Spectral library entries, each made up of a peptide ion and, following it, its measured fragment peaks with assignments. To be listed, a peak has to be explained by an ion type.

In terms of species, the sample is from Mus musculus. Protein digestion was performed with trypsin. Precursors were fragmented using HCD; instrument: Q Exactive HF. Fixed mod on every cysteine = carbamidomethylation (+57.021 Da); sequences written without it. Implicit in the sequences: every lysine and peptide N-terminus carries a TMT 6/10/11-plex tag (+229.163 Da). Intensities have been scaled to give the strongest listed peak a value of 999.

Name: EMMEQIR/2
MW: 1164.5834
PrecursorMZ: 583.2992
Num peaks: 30
157.108 46 y1-H2O
158.092 463 y1-NH3
175.119 999 y1
230.170 927 intact tag
235.094 109 internal-MM-CO
240.098 114 internal-EQ-H2O
258.108 107 internal-EQ
261.090 187 internal-ME
263.088 166 internal-MM
271.176 113 y2-NH3
288.203 153 y2
331.218 144 a1
359.212 548 b1
389.149 153 internal-MEQ
392.131 91 internal-MME
399.235 52 y3-NH3
416.261 269 y3
462.259 101 a2
490.253 718 b2
520.190 48 internal-MMEQ
528.278 34 y4-NH3
545.304 38 y4
593.299 151 a3
621.294 583 b3
676.345 95 y5
722.342 246 a4
750.337 686 b4
807.386 293 y6
850.401 145 a5
878.397 189 b5
Match probability: 99%

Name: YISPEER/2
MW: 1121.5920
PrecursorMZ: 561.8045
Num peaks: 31
136.076 118 Y immonium
157.097 63 internal-SP-CO
157.109 34 y1-H2O
158.092 226 y1-NH3
175.119 999 y1
185.092 54 internal-SP
199.108 116 internal-PE-CO
201.123 33 internal-IS
227.103 282 internal-PE
230.170 868 intact tag
259.093 42 internal-EE
286.151 53 y2-H2O
287.135 133 y2-NH3
304.161 747 y2
314.135 84 internal-SPE
356.145 125 internal-PEE
365.238 252 a1
393.233 543 b1
443.176 39 internal-SPEE
478.323 114 a2
506.318 373 b2
513.231 265 y4-NH3
530.257 134 y4
565.355 83 a3
575.339 156 b3-H2O
593.350 542 b3
600.262 84 y5-NH3
617.289 133 y5
730.373 155 y6
791.451 114 a5
819.445 167 b5
Match probability: 99%

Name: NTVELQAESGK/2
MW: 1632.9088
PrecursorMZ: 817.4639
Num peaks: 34
200.103 17 internal-QA
230.171 999 intact tag
242.150 18 internal-LQ
316.218 87 a1
344.213 383 b1
376.275 186 y1
417.266 201 a2
427.251 29 b2-H2O
433.297 156 y2
445.261 440 b2
516.335 151 a3
520.330 371 y3
526.319 75 b3-H2O
544.330 254 b3
631.361 25 y4-H2O
645.378 123 a4
649.372 211 y4
655.362 23 b4-H2O
673.372 614 b4
720.409 272 y5
758.459 49 a5
786.456 222 b5
808.949 23 prec-NH3(2+)
831.441 65 y6-NH3
848.469 115 y6
886.517 24 a6
914.515 182 b6
961.552 129 y7
985.554 91 b7
1072.584 25 y8-H2O
1090.595 95 y8
1114.593 62 b8
1189.661 68 y9
1290.708 27 y10
Match probability: 99%

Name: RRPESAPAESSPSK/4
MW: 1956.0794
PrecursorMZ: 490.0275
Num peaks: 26
141.102 54 internal-AP-CO
157.097 121 internal-SP-CO
169.097 72 internal-AP
185.092 67 internal-SP
230.170 378 intact tag
280.684 189 y3(2+)
298.140 60 internal-PAE
376.275 445 y1
384.737 38 b4(2+)
445.296 58 y2-H2O
455.259 53 b6-NH3(2+)
463.307 999 y2
463.772 151 b6(2+)
503.784 66 b7-NH3(2+)
512.299 70 b7(2+)
539.304 51 b8-NH3(2+)
542.349 33 y3-H2O
542.372 34 b2
547.817 163 b8(2+)
560.360 590 y3
603.826 59 b9-NH3(2+)
604.326 61 b9-NH3(2+)+i
612.338 146 b9(2+)
646.850 91 b10-H2O(2+)
647.393 43 y4
909.509 50 b6-NH3
Match probability: 99%

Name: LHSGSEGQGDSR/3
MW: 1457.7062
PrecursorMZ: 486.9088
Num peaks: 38
145.061 78 internal-SG
158.092 112 y1-NH3
175.119 158 y1
186.088 77 internal-GQ
189.087 34 internal-SE-CO
199.071 17 internal-SE-H2O
217.082 49 internal-SE
230.170 325 intact tag
240.660 160 b2(2+)
244.140 17 y2-H2O
245.124 132 y2-NH3
262.151 999 y2
275.171 97 b3-H2O(2+)
284.177 52 b3(2+)
303.681 90 b4-H2O(2+)
312.687 63 b4(2+)
315.259 208 a1
343.254 506 b1
347.198 71 b5-H2O(2+)
356.203 18 b5(2+)
360.151 28 y3-NH3
377.178 18 y3
417.173 37 y4-NH3
434.199 104 y4
452.318 92 a2
480.313 265 b2
539.352 29 a3
545.231 65 y5-NH3
562.258 42 y5
567.345 68 b3
602.253 61 y6-NH3
619.279 208 y6
624.368 62 b4
683.404 34 a5
711.398 33 b5
730.310 35 y7-H2O
748.321 42 y7
892.374 31 y9
Match probability: 99%